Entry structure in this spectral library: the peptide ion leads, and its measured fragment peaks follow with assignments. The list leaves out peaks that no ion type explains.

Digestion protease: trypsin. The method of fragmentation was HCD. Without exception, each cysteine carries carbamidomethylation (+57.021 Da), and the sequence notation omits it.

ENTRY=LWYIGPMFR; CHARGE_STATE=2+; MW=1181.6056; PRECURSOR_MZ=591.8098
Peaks
• [136.075, 0.274] Y immonium
• [159.091, 0.108] W immonium
• [175.119, 0.086] y1
• [272.175, 0.288] a2
• [300.170, 0.519] b2
• [322.155, 0.057] int. WY-CO
• [350.149, 0.043] int. WY
• [463.234, 0.080] b3
• [550.280, 0.134] y4
• [607.301, 0.542] y5
• [720.385, 0.479] y6
• [883.448, 1.000] y7
• [1069.526, 0.053] y8
Match confidence: very strong

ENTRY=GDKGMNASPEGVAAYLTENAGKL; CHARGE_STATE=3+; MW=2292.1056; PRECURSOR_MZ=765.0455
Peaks
• [260.197, 0.092] y2
• [284.124, 0.248] b3-NH3
• [299.171, 0.143] int. GVAA
• [317.218, 0.183] y3
• [383.193, 0.164] int. PEGV
• [388.255, 0.123] y4
• [454.230, 0.088] int. PEGVA
• [502.298, 0.254] y5
• [572.258, 0.143] b12++
• [599.266, 0.107] b13-NH3++
• [607.777, 0.158] b13++
• [631.341, 0.258] y6
• [643.296, 0.090] b14++
• [674.292, 0.173] b7
• [714.377, 0.120] y7-H2O
• [732.388, 1.000] y7
• [743.314, 0.116] b8-H2O
• [744.299, 0.129] b8-NH3
• [758.382, 0.453] y15-NH3++
• [761.324, 0.354] b8
• [845.472, 0.781] y8
• [987.420, 0.118] b10
• [1008.535, 0.843] y9
• [1044.440, 0.514] b11
• [1052.021, 0.087] y21-H2O++
• [1079.572, 0.554] y10
• [1143.509, 0.262] b12
• [1150.609, 0.530] y11
• [1214.545, 0.153] b13
• [1285.582, 0.290] b14
• [1306.698, 0.117] y13
• [1448.645, 0.095] b15
Match confidence: very strong

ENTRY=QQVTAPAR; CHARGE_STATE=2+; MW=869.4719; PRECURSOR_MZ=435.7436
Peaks
• [101.071, 0.075] a1
• [145.097, 0.027] int. TA-CO
• [158.092, 0.033] y1-NH3
• [169.097, 0.028] int. AP
• [173.092, 0.027] int. TA
• [175.119, 0.307] y1
• [183.113, 0.039] int. VT-H2O
• [201.123, 0.047] int. VT
• [229.129, 0.030] a2
• [239.114, 0.278] b2-H2O
• [240.098, 0.377] b2-NH3
• [240.134, 0.036] int. APA
• [246.156, 0.027] y2
• [257.124, 0.078] b2
• [326.182, 0.169] y3-NH3
• [338.182, 0.064] b3-H2O
• [339.166, 0.066] b3-NH3
• [343.209, 0.425] y3
• [362.708, 0.033] y7-H2O++
• [397.219, 0.033] y4-NH3
• [414.246, 0.390] y4
• [426.738, 0.628] precursor-H2O++
• [440.214, 0.041] b4-NH3
• [497.282, 0.026] y5-H2O
• [510.267, 0.036] b5-H2O
• [515.293, 1.000] y5
• [614.361, 0.771] y6
• [725.393, 0.043] y7-NH3
• [742.420, 0.046] y7
Match confidence: very strong